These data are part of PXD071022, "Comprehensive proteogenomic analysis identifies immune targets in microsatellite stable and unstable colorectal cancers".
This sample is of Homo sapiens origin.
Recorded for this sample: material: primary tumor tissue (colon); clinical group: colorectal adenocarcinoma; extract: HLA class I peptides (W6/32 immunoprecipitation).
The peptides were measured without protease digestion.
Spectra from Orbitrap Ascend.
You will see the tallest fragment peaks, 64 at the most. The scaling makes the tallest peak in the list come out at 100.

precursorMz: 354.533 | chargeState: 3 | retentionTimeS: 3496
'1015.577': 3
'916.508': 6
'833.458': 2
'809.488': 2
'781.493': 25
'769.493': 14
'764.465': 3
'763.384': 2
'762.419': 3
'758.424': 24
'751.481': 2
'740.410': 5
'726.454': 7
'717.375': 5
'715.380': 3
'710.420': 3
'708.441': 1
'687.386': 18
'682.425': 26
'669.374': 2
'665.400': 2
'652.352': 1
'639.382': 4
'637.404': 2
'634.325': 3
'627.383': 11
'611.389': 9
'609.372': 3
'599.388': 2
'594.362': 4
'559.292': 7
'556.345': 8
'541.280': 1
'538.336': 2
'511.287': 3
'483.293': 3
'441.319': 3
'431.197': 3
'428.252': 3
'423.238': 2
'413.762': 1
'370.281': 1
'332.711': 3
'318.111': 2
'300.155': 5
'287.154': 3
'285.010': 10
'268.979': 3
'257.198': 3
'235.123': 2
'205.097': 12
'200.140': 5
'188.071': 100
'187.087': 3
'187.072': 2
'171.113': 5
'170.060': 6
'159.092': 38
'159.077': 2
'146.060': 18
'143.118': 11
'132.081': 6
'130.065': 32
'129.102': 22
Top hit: VAKKLGEMW
Posterior probability: 0.90
Elemental formula: C49H80N12O12S | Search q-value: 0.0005 | Order taken from the database: V1-A2, K4-E7
Assigned peaks:
ion	m/z
a2	143.118
W immonium	159.092
b2	171.113
y1-18	187.087
y1	205.097
b7-18	708.441
b7	726.454
y6	763.384